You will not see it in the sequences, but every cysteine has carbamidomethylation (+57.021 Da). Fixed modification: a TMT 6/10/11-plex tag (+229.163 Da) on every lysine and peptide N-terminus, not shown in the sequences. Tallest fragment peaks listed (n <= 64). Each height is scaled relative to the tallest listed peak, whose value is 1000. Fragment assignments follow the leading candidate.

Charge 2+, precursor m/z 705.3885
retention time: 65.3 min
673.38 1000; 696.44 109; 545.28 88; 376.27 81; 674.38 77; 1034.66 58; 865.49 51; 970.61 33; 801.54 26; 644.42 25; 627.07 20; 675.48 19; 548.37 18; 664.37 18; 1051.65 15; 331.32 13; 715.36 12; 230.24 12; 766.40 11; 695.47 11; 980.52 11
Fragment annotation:
m/z 376.27: y(1) +K
m/z 548.37: y(3) +GD
m/z 865.49: y(6) +VAM(ox)
m/z 545.28: b(3) +TVD
m/z 644.42: b(4) +V
m/z 715.36: b(5) +A
m/z 1034.66: b(8) +M(ox)GD
m/z 696.44: parent-H2O++
Suggested sequence: TVDVAM(ox)GDK
Chance of being right: 0.99
Runners-up: -
Mods: oxidation on M6 | Molecular formula: C54[13C]8H106N12[15N]2O20S | Precursor error: -0.9 ppm | Protein: Ribosomal protein L28 (PAPYR_7201, A0ABQ8UG46) | Position in protein: 48-56 | Measured neutral mass: 1408.762 Da

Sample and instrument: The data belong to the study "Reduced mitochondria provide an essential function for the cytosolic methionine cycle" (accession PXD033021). Sampled organism(s): Paratrimastix pyriformis. Conditions of this sample: material: cells; tmt channels: differential centrifugation subcellular fractions (LOPIT). For digestion, trypsin was used. Fragment spectra were generated by CID and measured on Orbitrap Fusion. Fragment tolerance: 0.5 m/z.